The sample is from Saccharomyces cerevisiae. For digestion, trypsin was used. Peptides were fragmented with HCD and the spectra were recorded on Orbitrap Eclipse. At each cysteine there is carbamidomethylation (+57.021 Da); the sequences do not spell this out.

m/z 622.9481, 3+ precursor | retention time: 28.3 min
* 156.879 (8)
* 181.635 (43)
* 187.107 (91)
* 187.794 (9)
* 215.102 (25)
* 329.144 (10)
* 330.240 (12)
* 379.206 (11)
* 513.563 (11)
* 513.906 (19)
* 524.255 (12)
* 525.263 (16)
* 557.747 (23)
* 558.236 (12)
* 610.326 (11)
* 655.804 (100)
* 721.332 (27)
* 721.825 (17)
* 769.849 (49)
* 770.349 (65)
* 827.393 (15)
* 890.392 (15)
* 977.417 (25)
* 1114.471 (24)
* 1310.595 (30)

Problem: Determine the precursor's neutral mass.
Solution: It is 1865.822 Da, since (m/z − 1.00728) × 3 gives that value.

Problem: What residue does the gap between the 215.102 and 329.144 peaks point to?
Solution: Peak-to-peak difference 114.042; matches asparagine (N), residue mass 114.043.

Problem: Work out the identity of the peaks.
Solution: 524.255 y3 +YWR, 890.392 y6 +HND, 977.417 y7 +S, 1114.471 y8 +H, 557.747 y8++, 1310.595 y10 +PV, 655.804 y10++, 721.332 y11++ +M, 769.849 y12++ +P, 215.102 b2 +DV, 329.144 b3 +N, 187.107 a2, 770.349 y12++ isotope

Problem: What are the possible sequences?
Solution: DVNPMPVHSHNDYWR 99%

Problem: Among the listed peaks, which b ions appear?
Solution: b2 and b3.

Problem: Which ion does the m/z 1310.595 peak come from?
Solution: The ion observed at m/z 1310.595 is y10. It represents the last 10 residues (PVHSHNDYWR), charge 1+.

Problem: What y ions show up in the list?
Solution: y3, y6, y7, y8, y10, y11 and y12.